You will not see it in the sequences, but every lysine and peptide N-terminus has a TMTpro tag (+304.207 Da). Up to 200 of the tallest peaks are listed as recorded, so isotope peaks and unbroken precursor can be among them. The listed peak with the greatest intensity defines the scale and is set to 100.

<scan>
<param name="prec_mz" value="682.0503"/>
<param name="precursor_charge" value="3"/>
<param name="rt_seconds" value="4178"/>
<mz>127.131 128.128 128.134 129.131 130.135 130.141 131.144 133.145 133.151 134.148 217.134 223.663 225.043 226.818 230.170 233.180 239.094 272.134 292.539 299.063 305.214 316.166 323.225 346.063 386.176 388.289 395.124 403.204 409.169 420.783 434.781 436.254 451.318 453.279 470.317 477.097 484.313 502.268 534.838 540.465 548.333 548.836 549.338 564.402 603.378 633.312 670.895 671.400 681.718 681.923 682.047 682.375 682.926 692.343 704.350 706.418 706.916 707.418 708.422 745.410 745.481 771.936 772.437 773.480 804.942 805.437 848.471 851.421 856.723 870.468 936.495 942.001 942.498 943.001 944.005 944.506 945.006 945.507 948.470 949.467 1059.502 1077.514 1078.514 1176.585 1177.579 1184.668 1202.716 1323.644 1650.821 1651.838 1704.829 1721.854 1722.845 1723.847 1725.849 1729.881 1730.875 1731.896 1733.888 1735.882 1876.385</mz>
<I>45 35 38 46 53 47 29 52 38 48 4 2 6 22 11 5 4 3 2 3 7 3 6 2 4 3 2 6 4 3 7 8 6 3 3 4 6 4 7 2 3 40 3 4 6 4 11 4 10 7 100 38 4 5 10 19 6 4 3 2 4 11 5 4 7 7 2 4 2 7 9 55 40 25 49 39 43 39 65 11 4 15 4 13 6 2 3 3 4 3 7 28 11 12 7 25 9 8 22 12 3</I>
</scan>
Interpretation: MKVEPFAMVNNR (confidence 0.99)
Formula: C78[13C]14H152N20[15N]4O23S2
Theoretical neutral mass: 2043.1255 Da
Error: +1.8 ppm
Explained intensity: 56%
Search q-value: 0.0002
Source protein: DUF3108 domain-containing protein (Bd1501, Q6MMX2)
Residues: 171-182
Organism: Bdellovibrio bacteriovorus
Order not fixed by the main ion series: N10-R12
Fragment matches: 127.131 reporter ion | 128.128 reporter ion | 128.134 reporter ion | 129.131 reporter ion | 130.135 reporter ion | 130.141 reporter ion | 131.144 reporter ion | 133.145 reporter ion | 133.151 reporter ion | 134.148 reporter ion | 272.134 y2-NH3 | 305.214 whole tag | 316.166 int(PFA) | 386.176 y3-NH3 | 403.204 y3 | 434.781 b2²⁺ | 436.254 b1 | 484.313 b3²⁺ | 502.268 y4 | 548.836 b4²⁺ | 549.338 b4²⁺ 13C | 633.312 y5 | 670.895 b6²⁺ | 671.400 b6²⁺ 13C | 682.047 parent³⁺ | 704.350 y6 | 706.418 b7²⁺ | 706.916 b7²⁺ 13C | 707.418 b7²⁺ 13C2 | 771.936 b8²⁺ | 772.437 b8²⁺ 13C | 804.942 y11²⁺ | 805.437 y11²⁺ 13C | 851.421 y7 | 948.470 y8 | 949.467 y8 13C | 1059.502 y9-H2O | 1077.514 y9 | 1078.514 y9 13C | 1176.585 y10 | 1177.579 y10 13C

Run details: Sample species: Bdellovibrio bacteriovorus HD100. Experimental condition: strain: HD100 and K-12 MG1655; material: cell pellet; genotype: wild type; medium: Ca/HEPES buffer. Digestion of the proteins employed trypsin. The instrument in this experiment was Orbitrap Fusion Lumos.